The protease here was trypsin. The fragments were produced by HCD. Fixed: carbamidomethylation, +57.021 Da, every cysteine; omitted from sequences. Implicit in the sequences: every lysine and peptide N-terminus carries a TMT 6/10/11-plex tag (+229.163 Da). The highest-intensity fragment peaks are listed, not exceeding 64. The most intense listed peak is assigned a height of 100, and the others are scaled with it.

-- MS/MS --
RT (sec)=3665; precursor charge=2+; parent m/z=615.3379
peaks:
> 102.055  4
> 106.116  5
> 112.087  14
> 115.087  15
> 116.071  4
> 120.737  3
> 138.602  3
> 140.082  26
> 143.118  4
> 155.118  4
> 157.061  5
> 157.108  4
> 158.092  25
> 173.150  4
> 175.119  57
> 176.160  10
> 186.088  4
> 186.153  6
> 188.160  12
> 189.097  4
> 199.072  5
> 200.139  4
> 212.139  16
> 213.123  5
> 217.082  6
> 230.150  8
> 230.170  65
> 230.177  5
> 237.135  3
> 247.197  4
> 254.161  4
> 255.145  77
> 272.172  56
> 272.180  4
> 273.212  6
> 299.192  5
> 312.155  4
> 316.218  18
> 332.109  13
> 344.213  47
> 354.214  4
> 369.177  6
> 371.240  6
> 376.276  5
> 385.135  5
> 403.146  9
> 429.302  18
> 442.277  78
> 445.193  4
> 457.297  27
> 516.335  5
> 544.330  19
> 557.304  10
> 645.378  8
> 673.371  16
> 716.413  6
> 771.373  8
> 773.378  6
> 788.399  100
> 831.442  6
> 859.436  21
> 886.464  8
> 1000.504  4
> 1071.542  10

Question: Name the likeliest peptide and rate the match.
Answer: NLSEDAVPR
Estimated probability: 99%
Next best: none found

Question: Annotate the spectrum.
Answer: 102.055 E immonium | 112.087 R-NH3 immonium | 157.108 y1-H2O | 158.092 y1-NH3 | 175.119 y1 | 199.072 int. SE-H2O | 217.082 int. SE | 230.170 intact tag | 254.161 y2-H2O | 255.145 y2-NH3 | 272.172 y2 | 316.218 a1 | 332.109 int. SED | 344.213 b1 | 354.214 y3-NH3 | 371.240 y3 | 403.146 int. SEDA | 429.302 a2 | 442.277 y4 | 445.193 int. LSED | 457.297 b2 | 516.335 a3 | 544.330 b3 | 557.304 y5 | 645.378 a4 | 673.371 b4 | 771.373 b5-NH3 | 773.378 y7 | 788.399 b5 | 831.442 a6 | 859.436 b6 | 886.464 y8

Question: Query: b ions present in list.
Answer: b1, b2, b3, b4, b5 and b6.

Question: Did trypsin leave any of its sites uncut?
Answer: No missed sites.

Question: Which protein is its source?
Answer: Smallminded, isoform A (smid, Q9VS62), residues 203 to 211.